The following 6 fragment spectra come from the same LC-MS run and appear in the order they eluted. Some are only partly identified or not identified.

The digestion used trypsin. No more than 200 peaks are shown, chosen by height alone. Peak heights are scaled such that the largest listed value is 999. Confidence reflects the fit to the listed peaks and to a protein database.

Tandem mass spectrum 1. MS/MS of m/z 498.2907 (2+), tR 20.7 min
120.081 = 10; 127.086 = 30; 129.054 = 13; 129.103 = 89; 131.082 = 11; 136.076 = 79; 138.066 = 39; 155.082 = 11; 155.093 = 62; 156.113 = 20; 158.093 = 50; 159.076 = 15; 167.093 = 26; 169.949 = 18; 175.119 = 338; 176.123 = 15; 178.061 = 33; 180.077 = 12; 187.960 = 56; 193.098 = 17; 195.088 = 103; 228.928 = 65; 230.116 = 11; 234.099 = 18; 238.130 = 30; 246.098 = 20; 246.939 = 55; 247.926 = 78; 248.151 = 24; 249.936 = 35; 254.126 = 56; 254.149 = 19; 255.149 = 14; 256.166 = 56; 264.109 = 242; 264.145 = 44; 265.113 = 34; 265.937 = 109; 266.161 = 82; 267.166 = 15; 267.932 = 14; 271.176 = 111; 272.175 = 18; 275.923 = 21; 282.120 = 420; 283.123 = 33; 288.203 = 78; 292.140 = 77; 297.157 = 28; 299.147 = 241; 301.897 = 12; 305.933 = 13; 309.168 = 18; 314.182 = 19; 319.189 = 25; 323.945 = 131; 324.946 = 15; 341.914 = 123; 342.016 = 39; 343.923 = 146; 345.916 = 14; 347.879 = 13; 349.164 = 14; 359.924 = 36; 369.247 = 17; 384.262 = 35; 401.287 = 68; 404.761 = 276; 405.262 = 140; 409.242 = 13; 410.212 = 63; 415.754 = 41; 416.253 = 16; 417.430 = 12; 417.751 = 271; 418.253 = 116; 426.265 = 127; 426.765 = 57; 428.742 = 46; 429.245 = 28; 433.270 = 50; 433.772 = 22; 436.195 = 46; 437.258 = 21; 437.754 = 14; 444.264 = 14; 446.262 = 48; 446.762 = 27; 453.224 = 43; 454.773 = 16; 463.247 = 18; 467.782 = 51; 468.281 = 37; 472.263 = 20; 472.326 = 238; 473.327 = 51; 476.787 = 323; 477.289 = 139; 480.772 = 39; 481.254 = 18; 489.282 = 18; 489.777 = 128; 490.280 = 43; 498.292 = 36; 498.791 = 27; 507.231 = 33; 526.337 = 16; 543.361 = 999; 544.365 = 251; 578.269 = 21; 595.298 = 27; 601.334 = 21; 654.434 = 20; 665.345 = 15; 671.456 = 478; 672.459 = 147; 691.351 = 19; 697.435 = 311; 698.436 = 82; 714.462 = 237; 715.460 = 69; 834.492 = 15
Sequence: SGHK[Carbamyl]AAIIR 90%
Modified residues: carbamylation on K4
Bond coverage: 8 of 8
Protein: Phosphoribosylformylglycinamidine synthase (purL, A0A918UVR8)
Residues: 978-986
Identified fragments:
158.093: y1-17
167.093: int GH-28
175.119: y1
176.123: y1 iso1
195.088: int GH
254.126: a3
256.166: int AAI
264.109: b3-18
265.113: b3-18 iso1
271.176: y2-17
282.120: b3
283.123: b3 iso1
288.203: y2
309.168: int HK[Carbamyl]
314.182: int K[Carbamyl]AA
369.247: int AAII
384.262: y3-17
401.287: y3
417.751: y7-17(2+)
418.253: y7-17(2+) iso1
426.265: y7(2+)
426.765: y7(2+) iso1
436.195: b4-17
446.262: y8-17(2+)
446.762: y8-17(2+) iso1
453.224: b4
454.773: y8(2+)
472.326: y4
473.327: y4 iso1
489.282: precursor-18(2+)
489.777: precursor-17(2+)
490.280: precursor-17(2+) iso1
498.292: precursor(2+)
498.791: precursor(2+) iso1
507.231: b5-17
526.337: y5-17
543.361: y5
544.365: y5 iso1
578.269: b6-17
595.298: b6
691.351: b7-17
697.435: y6-17
698.436: y6-17 iso1
714.462: y6
715.460: y6 iso1
834.492: y7-17

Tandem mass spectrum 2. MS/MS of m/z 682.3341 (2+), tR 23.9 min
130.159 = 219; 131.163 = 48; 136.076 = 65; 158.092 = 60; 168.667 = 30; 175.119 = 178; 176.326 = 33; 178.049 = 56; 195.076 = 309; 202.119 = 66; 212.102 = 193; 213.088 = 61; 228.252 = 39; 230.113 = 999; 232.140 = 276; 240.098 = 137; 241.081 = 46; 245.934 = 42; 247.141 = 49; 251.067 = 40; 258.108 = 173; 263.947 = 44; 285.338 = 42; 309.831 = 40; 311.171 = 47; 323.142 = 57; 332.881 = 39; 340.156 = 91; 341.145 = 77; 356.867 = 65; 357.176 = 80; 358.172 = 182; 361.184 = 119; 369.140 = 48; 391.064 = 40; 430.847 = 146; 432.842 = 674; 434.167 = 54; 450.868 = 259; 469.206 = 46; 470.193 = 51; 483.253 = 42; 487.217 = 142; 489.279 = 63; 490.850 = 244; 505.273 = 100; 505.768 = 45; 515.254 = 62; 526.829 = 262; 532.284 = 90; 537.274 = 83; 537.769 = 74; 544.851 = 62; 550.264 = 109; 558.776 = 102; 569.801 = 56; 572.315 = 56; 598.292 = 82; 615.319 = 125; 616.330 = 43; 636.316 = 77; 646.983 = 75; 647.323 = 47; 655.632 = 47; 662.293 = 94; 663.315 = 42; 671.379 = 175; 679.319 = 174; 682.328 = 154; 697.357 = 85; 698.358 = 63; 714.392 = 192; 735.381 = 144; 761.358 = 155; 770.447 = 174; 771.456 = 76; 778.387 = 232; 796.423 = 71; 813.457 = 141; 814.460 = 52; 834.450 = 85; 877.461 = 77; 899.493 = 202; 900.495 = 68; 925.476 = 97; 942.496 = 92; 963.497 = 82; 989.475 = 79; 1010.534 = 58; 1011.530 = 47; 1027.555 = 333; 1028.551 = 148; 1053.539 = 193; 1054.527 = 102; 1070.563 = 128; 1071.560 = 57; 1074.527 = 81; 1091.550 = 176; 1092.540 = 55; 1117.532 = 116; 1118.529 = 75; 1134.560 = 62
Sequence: TQQEVVM[Oxidation]K[Carbamyl]EGR 90%
Modified residues: oxidation on M7 and carbamylation on K8
Bond coverage: 9 of 10
Protein: Acetate--CoA ligase (acsA, A0A918ULE5)
Residues: 207-217
Identified fragments:
158.092: y1-17
175.119: y1
202.119: a2
212.102: b2-18
213.088: b2-17
230.113: b2
232.140: y2
341.145: b3-17
357.176: int QEV
358.172: b3
361.184: y3
469.206: b4-18
470.193: b4-17
487.217: b4
515.254: y4-17
532.284: y4
558.776: y9-18(2+)
615.319: y5-64
662.293: y5-17
679.319: y5
714.392: y6-64
761.358: y6-17
778.387: y6
813.457: y7-64
814.460: y7-64 iso1
877.461: y7
942.496: y8-64
989.475: y8-17
1070.563: y9-64
1071.560: y9-64 iso1
1117.532: y9-17
1118.529: y9-17 iso1
1134.560: y9

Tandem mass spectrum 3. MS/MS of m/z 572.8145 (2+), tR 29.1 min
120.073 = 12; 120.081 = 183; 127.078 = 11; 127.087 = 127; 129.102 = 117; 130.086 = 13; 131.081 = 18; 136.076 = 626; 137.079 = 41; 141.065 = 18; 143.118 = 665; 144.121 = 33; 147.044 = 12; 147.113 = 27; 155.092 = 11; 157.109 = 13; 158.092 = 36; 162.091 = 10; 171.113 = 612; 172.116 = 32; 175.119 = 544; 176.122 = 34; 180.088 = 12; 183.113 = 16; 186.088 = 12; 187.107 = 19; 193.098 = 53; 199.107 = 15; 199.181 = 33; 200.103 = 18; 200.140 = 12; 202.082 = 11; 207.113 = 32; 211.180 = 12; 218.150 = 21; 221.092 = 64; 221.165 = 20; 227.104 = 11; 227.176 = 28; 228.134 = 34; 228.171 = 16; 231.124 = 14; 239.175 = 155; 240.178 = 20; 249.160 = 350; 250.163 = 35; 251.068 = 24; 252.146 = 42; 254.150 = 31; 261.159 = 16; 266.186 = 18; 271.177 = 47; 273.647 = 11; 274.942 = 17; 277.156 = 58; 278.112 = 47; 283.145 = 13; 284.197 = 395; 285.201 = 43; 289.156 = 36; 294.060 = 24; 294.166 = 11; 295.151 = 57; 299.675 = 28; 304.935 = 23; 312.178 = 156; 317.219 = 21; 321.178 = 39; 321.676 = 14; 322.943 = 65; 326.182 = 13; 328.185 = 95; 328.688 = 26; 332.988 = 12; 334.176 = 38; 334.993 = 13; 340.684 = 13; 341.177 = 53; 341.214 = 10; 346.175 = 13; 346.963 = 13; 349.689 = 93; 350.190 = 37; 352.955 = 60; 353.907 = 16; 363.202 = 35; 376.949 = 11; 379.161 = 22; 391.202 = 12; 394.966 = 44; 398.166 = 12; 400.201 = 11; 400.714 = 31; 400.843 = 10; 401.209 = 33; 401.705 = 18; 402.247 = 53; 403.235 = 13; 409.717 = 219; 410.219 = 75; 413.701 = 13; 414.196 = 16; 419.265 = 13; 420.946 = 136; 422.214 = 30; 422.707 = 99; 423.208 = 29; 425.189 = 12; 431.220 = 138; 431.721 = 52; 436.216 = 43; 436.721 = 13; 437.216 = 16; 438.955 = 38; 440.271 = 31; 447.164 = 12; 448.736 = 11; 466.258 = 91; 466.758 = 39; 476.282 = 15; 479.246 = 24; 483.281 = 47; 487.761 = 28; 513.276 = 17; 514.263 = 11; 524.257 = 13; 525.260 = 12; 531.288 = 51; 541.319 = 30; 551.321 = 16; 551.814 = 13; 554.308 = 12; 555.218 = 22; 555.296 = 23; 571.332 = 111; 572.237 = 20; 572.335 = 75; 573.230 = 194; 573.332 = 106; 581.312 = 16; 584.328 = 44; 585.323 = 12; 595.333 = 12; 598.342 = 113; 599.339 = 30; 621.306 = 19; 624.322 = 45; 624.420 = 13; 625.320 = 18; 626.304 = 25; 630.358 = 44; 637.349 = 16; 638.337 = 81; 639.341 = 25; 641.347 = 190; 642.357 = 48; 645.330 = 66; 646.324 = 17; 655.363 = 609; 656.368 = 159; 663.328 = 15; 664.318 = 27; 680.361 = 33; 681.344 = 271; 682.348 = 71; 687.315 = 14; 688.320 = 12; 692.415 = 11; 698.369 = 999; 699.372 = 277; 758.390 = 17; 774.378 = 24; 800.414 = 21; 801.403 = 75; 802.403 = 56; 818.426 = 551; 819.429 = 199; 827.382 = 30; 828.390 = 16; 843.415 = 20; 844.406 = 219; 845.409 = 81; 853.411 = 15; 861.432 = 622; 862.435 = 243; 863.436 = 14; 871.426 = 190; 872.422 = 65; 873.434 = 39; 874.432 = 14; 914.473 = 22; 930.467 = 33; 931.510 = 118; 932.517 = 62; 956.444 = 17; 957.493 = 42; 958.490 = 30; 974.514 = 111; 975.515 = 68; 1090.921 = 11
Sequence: GLLYGGTK[Carbamyl]HR 90%
Modified residues: carbamylation on K8
Bond coverage: 8 of 9
Protein: Concanavalin A-like lectin/glucanases superfamily protein (GCM10007049_21980, A0A918Q0M4)
Residues: 518-527
Identified fragments:
136.076: imm. Y
137.079: imm. Y iso1
143.118: a2
144.121: a2 iso1
157.109: y1-18
158.092: y1-17
171.113: b2
172.116: b2 iso1
175.119: y1
176.122: y1 iso1
193.098: int YG-28
199.181: int LL-28
221.092: int YG
227.176: int LL
249.160: int LY-28
250.163: int LY-28 iso1
266.186: b3-18
277.156: int LY
278.112: int YGG
284.197: b3
285.201: b3 iso1
294.166: y2-18
295.151: y2-17
312.178: y2
321.178: y5(2+)
334.176: int LYG
340.684: y6-18(2+)
341.177: y6-17(2+)
349.689: y6(2+)
350.190: y6(2+) iso1
379.161: int YGGT
422.214: y7-18(2+)
422.707: y7-17(2+)
423.208: y7-17(2+) iso1
431.220: y7(2+)
431.721: y7(2+) iso1
479.246: y8-17(2+)
483.281: y3
487.761: y8(2+)
584.328: y4
624.322: y5-17
625.320: y5-17 iso1
641.347: y5
680.361: y6-18
681.344: y6-17
682.348: y6-17 iso1
698.369: y6
699.372: y6 iso1
843.415: y7-18
844.406: y7-17
845.409: y7-17 iso1
861.432: y7
862.435: y7 iso1
863.436: y7 iso2
957.493: y8-17
958.490: y8-17 iso1
974.514: y8
975.515: y8 iso1

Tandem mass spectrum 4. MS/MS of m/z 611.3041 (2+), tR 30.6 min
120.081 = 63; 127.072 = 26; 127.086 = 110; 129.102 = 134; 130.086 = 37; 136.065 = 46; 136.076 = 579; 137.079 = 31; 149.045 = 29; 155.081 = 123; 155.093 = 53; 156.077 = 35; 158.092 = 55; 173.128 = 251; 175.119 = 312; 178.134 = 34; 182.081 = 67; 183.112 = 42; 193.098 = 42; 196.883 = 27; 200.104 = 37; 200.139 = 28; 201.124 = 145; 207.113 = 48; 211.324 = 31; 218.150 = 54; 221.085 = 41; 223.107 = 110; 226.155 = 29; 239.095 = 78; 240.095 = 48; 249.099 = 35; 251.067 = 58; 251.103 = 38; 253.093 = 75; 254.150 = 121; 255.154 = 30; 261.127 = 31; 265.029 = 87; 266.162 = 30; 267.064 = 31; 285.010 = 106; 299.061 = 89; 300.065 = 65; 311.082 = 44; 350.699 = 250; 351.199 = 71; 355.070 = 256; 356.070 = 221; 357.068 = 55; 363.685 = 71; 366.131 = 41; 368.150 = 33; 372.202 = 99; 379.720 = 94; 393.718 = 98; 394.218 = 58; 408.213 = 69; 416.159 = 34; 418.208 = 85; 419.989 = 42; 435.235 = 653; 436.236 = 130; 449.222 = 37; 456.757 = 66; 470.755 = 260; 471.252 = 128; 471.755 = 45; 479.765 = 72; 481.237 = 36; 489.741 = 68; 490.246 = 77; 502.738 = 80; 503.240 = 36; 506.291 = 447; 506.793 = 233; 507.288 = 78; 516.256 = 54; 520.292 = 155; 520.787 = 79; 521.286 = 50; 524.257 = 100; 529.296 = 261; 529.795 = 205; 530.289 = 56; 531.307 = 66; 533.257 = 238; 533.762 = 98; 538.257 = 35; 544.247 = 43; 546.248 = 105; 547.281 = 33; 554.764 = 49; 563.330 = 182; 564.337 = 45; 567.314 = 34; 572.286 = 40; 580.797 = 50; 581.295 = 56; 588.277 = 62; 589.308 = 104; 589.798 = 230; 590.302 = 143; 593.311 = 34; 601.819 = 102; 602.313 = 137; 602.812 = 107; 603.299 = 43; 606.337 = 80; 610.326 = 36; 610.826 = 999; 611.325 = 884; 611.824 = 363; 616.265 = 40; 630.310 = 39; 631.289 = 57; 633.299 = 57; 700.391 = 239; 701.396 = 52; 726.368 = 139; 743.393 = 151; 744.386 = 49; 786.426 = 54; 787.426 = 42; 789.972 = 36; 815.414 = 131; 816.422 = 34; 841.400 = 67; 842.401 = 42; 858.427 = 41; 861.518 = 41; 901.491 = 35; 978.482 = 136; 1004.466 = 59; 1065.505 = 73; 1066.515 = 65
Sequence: unidentified

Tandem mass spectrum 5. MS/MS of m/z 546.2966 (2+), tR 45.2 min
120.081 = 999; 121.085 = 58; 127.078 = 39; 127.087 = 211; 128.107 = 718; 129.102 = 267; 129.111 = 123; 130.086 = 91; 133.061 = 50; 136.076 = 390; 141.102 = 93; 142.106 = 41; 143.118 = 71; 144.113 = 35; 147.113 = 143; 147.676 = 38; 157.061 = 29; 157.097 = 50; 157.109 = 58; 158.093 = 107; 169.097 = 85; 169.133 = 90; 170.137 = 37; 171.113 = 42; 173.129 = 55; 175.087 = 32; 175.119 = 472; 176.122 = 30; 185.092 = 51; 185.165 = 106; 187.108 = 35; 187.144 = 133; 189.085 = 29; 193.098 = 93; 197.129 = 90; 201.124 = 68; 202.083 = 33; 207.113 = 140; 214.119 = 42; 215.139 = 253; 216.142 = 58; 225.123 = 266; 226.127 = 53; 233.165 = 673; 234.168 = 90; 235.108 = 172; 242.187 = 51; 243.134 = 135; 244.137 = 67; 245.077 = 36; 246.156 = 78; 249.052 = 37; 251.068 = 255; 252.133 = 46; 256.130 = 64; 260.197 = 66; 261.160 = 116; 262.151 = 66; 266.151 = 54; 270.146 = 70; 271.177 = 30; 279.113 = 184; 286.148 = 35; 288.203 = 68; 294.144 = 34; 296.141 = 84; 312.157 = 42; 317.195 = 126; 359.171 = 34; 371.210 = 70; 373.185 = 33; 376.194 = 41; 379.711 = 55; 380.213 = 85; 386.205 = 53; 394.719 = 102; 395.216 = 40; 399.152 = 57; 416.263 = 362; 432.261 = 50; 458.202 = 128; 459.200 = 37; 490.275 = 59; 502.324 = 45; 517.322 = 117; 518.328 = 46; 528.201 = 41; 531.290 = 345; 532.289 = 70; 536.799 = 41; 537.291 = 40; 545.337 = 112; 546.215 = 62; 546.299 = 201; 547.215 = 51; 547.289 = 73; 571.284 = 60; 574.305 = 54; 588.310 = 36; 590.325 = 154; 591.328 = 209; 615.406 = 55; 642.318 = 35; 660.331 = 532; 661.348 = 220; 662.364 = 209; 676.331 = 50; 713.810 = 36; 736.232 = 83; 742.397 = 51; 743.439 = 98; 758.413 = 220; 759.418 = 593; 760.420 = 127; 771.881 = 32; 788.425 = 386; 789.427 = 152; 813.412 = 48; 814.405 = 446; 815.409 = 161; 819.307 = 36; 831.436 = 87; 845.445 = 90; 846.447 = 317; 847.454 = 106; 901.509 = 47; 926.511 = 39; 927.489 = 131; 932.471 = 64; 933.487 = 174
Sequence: FLK[Carbamyl]EDVAAR 80%; or [Carbamyl]-FLKEDVAAR 10%
Protein: Fe2OG dioxygenase domain-containing protein (PTSG_06314, F2UCJ8)
Residues: 361-369
Identified fragments (best match):
120.081: imm. F
121.085: imm. F iso1
157.109: y1-18
158.093: y1-17
175.119: y1
176.122: y1 iso1
233.165: a2
234.168: a2 iso1
246.156: y2
261.160: b2
266.151: y5(2+)
317.195: y3
416.263: y4
432.261: b3
531.290: y5
532.289: y5 iso1
537.291: precursor-18(2+)
546.299: precursor(2+)
642.318: y6-18
660.331: y6
676.331: b5
813.412: y7-18
814.405: y7-17
815.409: y7-17 iso1
831.436: y7
846.447: b7
847.454: b7 iso1
926.511: y8-18
927.489: y8-17

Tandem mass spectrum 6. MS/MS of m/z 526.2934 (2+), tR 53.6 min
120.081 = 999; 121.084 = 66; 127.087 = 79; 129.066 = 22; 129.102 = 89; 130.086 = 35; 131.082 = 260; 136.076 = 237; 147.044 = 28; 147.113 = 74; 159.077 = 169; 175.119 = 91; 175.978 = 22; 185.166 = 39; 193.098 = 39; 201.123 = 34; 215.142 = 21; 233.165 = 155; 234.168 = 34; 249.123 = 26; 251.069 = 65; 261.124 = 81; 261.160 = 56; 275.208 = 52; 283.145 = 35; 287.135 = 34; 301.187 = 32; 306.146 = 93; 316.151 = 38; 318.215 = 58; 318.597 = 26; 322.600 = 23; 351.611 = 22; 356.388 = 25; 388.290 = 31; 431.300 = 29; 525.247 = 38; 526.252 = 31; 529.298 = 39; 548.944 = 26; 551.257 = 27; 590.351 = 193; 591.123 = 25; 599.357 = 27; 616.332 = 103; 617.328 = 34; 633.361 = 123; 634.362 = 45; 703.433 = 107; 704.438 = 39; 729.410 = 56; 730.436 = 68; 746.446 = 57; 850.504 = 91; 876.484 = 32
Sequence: SAFLSDIK[Carbamyl]K 90%
Modified residues: carbamylation on K8
Bond coverage: 6 of 8
Protein: 6-phosphogluconate dehydrogenase, decarboxylating (gnd, A0A918PX60)
Residues: 370-378
Identified fragments:
120.081: imm. F
121.084: imm. F iso1
129.102: y1-18
130.086: y1-17
131.082: a2
147.113: y1
159.077: b2
201.123: int LS
233.165: int FL-28
234.168: int FL-28 iso1
261.160: int FL
301.187: y2-17
306.146: b3
316.151: int LSD
318.215: y2
431.300: y3
529.298: y4-17
616.332: y5-17
633.361: y5
634.362: y5 iso1
729.410: y6-17
746.446: y6
876.484: y7-17